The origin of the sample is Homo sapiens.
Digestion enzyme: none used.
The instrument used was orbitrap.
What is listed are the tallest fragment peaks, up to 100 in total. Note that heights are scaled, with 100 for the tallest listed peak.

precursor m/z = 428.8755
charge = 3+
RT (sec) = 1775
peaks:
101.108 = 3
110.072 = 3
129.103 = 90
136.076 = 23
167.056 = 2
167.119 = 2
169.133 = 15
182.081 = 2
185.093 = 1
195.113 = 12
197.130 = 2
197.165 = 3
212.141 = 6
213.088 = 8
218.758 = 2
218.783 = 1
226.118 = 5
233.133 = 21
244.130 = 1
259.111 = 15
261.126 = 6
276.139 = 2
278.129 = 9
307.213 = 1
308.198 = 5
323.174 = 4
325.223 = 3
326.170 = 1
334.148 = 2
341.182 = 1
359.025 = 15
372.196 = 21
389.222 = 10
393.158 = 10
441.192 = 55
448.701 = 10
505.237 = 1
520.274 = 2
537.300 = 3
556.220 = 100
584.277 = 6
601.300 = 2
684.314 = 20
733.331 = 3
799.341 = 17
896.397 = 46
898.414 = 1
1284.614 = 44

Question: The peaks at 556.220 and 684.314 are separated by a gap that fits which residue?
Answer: It works out to 128.094, which fits lysine (K) (residue mass 128.095).

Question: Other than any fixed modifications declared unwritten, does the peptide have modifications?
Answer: Yes - oxidation on M2.

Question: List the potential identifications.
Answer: KM[+15.9949]LPDKDCRY
Reliability: 0.99

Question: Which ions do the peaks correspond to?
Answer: a1 = 101.108 | immonium Y = 136.076 | y1 = 182.081 | PD-CO internal = 185.093 | b3²⁺ = 195.113 | b2-CH4SO = 212.141 | PD internal = 213.088 | M[+15.9949]L-CO internal = 233.133 | DK internal = 244.130 | b2-NH3 = 259.111 | M[+15.9949]L internal = 261.126 | b2 = 276.139 | b3-CH4SO = 325.223 | LPD internal = 326.170 | y5-NH3²⁺ = 334.148 | PDK internal = 341.182 | b3-NH3 = 372.196 | b3 = 389.222 | y3 = 441.192 | y7²⁺ = 448.701 | y8²⁺ = 505.237 | b5-CH4SO = 537.300 | y4 = 556.220 | b5-NH3 = 584.277 | b5 = 601.300 | y5 = 684.314 | y6 = 799.341 | y7 = 896.397 | p = 1284.614

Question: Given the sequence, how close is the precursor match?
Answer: From the calculated m/z, 428.8740, an error of +3.5 ppm follows.

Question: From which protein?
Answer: Cofilin-1 (CFL1, P23528), residues 73 to 82.

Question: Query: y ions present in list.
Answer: y1, y3, y4, y5, y6, y7 and y8.

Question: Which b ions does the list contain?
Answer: b2, b3 and b5.